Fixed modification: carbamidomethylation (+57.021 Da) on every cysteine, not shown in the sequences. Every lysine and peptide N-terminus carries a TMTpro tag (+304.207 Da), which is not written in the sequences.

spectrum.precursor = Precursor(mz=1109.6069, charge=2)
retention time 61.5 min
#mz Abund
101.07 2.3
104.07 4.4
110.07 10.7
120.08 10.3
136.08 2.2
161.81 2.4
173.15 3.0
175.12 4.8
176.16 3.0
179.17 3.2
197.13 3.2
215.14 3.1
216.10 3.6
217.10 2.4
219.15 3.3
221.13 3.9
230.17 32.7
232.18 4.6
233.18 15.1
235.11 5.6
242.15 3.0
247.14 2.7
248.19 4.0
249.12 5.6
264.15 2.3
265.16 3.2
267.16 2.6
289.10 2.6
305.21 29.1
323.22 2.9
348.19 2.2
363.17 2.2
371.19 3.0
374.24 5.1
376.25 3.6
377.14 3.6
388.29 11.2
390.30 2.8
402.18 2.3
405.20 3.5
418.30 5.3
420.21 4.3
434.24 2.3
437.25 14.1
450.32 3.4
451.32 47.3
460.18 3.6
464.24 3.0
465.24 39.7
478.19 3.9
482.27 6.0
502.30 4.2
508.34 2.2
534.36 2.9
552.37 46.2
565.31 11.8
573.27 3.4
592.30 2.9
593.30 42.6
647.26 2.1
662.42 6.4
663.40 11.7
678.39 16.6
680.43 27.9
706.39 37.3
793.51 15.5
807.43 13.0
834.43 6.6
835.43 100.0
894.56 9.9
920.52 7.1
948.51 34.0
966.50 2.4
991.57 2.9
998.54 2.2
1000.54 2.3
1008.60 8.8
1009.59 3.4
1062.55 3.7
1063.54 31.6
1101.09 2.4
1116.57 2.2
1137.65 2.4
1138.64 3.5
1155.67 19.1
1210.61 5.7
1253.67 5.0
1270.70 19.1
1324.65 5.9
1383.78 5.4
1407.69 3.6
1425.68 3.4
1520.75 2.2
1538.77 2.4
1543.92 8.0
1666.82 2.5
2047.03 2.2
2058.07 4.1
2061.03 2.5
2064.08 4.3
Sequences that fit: {"CQLEIN[Deamidated]FNTLQTK": "confident, 99%"}
PTMs: deamidation on N6
Formula: C85[13C]14H162N20[15N]4O30S
Calculated mass: 2217.1961 Da
Precursor mass error: +1.4 ppm
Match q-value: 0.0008
Measured neutral mass: 2217.199 Da
What each peak is: y1 = 451.32 | y2 = 552.37 | y3 = 680.43 | y4 = 793.51 | y5 = 894.56 | y6 = 1008.60 | y7 = 1155.67 | y8 = 1270.70 | y9 = 1383.78 | b1 = 465.24 | b2 = 593.30 | b3 = 706.39 | b4 = 835.43 | b5 = 948.51 | b6 = 1063.54 | b7 = 1210.61 | b8 = 1324.65 | b10 = 1538.77 | y2-H2O = 534.36 | y3-H2O = 662.42 | y3-NH3 = 663.40 | y6-NH3 = 991.57 | y7-NH3 = 1138.64 | y8-NH3 = 1253.67 | b9-H2O = 1407.69 | a1 = 437.25 | a2 = 565.31 | a3 = 678.39 | a4 = 807.43 | a5 = 920.52 | prec-NH3++ = 1101.09 | int. TL-H2O = 197.13 | int. TL = 215.14 | int. NT = 216.10 | int. QL = 242.15 | int. FNT = 363.17 | int. QLE = 371.19 | int. N[Deamidated]FN = 377.14 | int. N[Deamidated]FNT = 478.19 | Q immonium = 101.07 | F immonium = 120.08 | tag ion = 305.21

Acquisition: Sample organism: Homo sapiens. Conditions of this sample: strain: PC3; fraction: 12. Proteins were proteolysed with trypsin. Instrument = Q Exactive; fragmentation = HCD.